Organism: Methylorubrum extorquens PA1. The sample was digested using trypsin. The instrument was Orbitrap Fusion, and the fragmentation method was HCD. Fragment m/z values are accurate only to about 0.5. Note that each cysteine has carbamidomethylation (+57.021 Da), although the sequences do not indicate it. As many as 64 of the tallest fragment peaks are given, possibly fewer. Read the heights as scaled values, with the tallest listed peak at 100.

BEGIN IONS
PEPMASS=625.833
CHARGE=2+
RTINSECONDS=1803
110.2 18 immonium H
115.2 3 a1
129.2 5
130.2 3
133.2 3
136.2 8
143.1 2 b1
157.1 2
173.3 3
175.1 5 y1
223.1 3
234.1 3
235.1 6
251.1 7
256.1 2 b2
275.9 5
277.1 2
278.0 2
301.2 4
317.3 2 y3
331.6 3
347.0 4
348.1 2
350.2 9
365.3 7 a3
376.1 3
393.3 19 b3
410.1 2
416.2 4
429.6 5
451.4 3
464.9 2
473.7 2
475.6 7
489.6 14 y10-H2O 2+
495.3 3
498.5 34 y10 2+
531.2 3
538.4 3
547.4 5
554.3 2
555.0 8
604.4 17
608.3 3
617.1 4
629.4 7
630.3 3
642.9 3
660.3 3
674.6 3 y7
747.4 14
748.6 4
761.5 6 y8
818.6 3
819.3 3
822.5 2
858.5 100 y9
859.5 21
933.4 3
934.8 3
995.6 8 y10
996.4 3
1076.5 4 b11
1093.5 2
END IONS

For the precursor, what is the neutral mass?
1249.651 Da = 2 × (m/z − 1.00728).

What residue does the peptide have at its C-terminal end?
Arginine, symbol R.

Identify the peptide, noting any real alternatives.
[Carbamyl]-VIHPSAQTGAAR
Reliability: 85%
Other candidates: none of these (confidence 15%)